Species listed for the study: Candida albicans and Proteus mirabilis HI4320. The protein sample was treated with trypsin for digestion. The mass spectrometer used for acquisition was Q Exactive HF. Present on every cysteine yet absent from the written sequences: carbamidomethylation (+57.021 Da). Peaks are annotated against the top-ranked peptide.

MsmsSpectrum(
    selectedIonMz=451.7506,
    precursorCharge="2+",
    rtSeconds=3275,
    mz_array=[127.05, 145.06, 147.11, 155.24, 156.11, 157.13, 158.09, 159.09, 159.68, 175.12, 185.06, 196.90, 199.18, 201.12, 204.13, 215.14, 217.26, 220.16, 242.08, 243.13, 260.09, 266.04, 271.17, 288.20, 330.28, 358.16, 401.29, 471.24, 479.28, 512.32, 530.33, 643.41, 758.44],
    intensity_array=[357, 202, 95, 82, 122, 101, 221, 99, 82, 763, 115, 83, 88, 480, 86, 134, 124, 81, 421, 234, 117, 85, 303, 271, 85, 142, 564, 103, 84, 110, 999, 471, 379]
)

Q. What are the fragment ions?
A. 175.12 -> y1 +R, 288.20 -> y2 +L, 401.29 -> y3 +L, 530.33 -> y4 +E, 643.41 -> y5 +L, 758.44 -> y6 +D, 145.06 -> b2 +GS, 260.09 -> b3 +D, 158.09 -> y1-NH3, 271.17 -> y2-NH3, 512.32 -> y4-H2O, 127.05 -> b2-H2O, 242.08 -> b3-H2O, 215.14 -> internal LE-CO, 243.13 -> internal LE, 358.16 -> internal DLE, 471.24 -> internal DLEL

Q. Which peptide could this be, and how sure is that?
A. GSDLELLR
Chance of being right: 0.99

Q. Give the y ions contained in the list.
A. y1, y2, y3, y4, y5 and y6.